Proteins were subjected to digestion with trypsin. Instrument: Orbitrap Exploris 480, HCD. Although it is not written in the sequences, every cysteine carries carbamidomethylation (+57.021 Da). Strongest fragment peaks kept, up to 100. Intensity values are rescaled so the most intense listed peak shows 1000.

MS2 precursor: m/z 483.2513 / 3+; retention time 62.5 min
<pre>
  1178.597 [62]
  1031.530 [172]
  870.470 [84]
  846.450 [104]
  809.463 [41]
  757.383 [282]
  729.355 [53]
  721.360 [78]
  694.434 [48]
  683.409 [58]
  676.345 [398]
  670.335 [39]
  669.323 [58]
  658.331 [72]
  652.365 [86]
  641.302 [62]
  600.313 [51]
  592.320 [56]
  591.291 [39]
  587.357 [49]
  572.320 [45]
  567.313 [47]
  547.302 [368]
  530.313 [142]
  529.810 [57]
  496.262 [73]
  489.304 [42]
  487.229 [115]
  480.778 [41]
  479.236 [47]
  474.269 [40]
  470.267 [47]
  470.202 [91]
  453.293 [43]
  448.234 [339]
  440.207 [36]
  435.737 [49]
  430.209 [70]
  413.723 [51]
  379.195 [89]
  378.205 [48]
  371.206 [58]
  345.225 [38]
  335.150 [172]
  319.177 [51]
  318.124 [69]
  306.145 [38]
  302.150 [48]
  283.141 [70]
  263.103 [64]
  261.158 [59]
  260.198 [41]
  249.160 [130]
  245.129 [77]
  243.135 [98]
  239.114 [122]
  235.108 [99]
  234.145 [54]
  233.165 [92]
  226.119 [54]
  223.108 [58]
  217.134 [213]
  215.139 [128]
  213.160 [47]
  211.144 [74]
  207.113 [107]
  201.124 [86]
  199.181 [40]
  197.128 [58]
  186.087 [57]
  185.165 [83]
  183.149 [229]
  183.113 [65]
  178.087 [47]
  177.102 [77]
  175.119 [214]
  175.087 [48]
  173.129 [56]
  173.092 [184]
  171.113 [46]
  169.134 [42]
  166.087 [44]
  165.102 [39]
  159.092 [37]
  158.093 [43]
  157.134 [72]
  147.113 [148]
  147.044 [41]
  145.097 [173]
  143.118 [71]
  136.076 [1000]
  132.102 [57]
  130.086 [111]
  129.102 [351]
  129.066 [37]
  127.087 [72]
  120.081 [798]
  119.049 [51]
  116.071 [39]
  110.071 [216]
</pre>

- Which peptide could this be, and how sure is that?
  ATPFGQGLEVICR, probability 0.99

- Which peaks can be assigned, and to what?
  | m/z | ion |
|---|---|
| 175.119 | y1 |
| 335.150 | y2 |
| 448.234 | y3 |
| 547.302 | y4 |
| 676.345 | y5 |
| 846.450 | y7 |
| 1031.530 | y9 |
| 1178.597 | y10 |
| 173.092 | b2 |
| 158.093 | y1-NH3 |
| 318.124 | y2-NH3 |
| 658.331 | y5-H2O |
| 641.302 | b7-H2O |
| 145.097 | a2 |
| 302.150 | int PFG |
| 430.209 | int PFGQ |
| 487.229 | int PFGQG |
| 600.313 | int PFGQGL |
| 120.081 | F immonium |

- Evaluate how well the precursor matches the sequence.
  Theoretical m/z 483.2503; mass error +2.2 ppm.

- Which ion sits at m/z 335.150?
  m/z 335.150: y2, the last 2 residues (CR), charge 1+.